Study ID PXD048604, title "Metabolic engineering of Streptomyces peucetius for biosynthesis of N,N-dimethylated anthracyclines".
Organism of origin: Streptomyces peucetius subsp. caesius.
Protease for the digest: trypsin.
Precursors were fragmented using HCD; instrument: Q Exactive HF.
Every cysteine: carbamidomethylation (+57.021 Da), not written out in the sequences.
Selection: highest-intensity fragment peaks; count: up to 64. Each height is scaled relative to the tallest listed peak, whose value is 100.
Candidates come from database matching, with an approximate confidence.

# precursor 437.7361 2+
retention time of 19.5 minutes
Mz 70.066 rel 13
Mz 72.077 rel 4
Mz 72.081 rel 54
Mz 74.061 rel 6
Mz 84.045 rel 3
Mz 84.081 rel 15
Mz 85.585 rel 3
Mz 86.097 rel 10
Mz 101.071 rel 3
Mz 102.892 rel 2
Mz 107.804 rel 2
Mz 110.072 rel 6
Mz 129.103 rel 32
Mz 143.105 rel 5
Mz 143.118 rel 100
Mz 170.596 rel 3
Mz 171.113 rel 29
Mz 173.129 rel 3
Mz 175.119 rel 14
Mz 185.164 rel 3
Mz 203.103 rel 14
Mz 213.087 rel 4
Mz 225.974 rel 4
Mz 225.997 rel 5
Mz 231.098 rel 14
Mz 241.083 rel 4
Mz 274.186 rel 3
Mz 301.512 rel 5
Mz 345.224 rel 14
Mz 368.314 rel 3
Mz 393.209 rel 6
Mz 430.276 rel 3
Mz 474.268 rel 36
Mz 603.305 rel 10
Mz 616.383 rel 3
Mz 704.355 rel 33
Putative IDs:
  AVTEEAVR, confident
Modified residues: none; Monoisotopic mass: 873.4556 Da; Precursor mass error: +2.3 ppm; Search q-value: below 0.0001; From protein: DUF6421 family protein (OGH68_04270, A0ABY6I411); Observed mass: 873.458 Da
Peak annotations:
Mz 70.066 rel 13 assignment unassigned
Mz 72.077 rel 4 assignment unassigned
Mz 72.081 rel 54 assignment Imm-V
Mz 74.061 rel 6 assignment Imm-T
Mz 84.045 rel 3 assignment Imm-E-H2O
Mz 84.081 rel 15 assignment unassigned
Mz 85.585 rel 3 assignment unassigned
Mz 86.097 rel 10 assignment unassigned
Mz 101.071 rel 3 assignment unassigned
Mz 102.892 rel 2 assignment unassigned
Mz 107.804 rel 2 assignment unassigned
Mz 110.072 rel 6 assignment unassigned
Mz 129.103 rel 32 assignment unassigned
Mz 143.105 rel 5 assignment unassigned
Mz 143.118 rel 100 assignment a2
Mz 170.596 rel 3 assignment unassigned
Mz 171.113 rel 29 assignment b2
Mz 173.129 rel 3 assignment unassigned
Mz 175.119 rel 14 assignment y1
Mz 185.164 rel 3 assignment unassigned
Mz 203.103 rel 14 assignment int TE-CO
Mz 213.087 rel 4 assignment int TE-H2O
Mz 225.974 rel 4 assignment unassigned
Mz 225.997 rel 5 assignment unassigned
Mz 231.098 rel 14 assignment int TE
Mz 241.083 rel 4 assignment unassigned
Mz 274.186 rel 3 assignment y2
Mz 301.512 rel 5 assignment unassigned
Mz 345.224 rel 14 assignment y3
Mz 368.314 rel 3 assignment unassigned
Mz 393.209 rel 6 assignment y7-H2O++
Mz 430.276 rel 3 assignment unassigned
Mz 474.268 rel 36 assignment y4
Mz 603.305 rel 10 assignment y5
Mz 616.383 rel 3 assignment unassigned
Mz 704.355 rel 33 assignment y6